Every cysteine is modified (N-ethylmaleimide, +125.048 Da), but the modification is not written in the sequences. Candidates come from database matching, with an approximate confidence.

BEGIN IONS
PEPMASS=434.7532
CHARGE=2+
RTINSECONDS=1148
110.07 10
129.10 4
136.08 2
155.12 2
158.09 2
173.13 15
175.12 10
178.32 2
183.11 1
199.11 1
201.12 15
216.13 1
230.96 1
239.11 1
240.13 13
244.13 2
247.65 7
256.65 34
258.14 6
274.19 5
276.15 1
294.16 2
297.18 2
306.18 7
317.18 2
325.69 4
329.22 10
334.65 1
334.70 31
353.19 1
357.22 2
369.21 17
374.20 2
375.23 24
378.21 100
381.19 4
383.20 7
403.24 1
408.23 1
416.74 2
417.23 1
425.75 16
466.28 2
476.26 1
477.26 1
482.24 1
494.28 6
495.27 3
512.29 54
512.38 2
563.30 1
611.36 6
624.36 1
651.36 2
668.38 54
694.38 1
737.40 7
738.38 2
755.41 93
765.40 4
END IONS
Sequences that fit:
  LSGVHISR: 65%
  SLGVHISR: 5%
Two adjacent residues could be the other way round.
Measured neutral mass: 867.492 Da
Fragment assignments for the leading candidate: y1 at 175.12, y3 at 375.23, y4 at 512.29, y4²⁺ at 256.65, y5 at 611.36, y5²⁺ at 306.18, y6 at 668.38, y6²⁺ at 334.70, y7 at 755.41, y7²⁺ at 378.21, b2 at 201.12, b3 at 258.14, b4 at 357.22, y1-NH3 at 158.09, y4-NH3 at 495.27, y4-H2O²⁺ at 247.65, y5-H2O²⁺ at 297.18, y6-NH3 at 651.36, y6-H2O²⁺ at 325.69, y7-H2O at 737.40, y7-NH3 at 738.38, y7-H2O²⁺ at 369.21, b2-H2O at 183.11, b3-H2O at 240.13, b5-H2O at 476.26, a2 at 173.13, a4 at 329.22, parent-H2O²⁺ at 425.75, SGV internal at 244.13, GVH internal at 294.16, SGVH internal at 381.19, imm(H) at 110.07

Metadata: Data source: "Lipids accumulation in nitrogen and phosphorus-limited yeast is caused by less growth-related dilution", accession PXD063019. Organisms in this study: Yarrowia lipolytica and Rhodotorula toruloides. Conditions of this sample: strain: IFO0880; material: cells; method: label-free data-dependent acquisition, Orbitrap Fusion Lumos. The peptides result from digestion with trypsin. The experiment used HCD for fragmentation.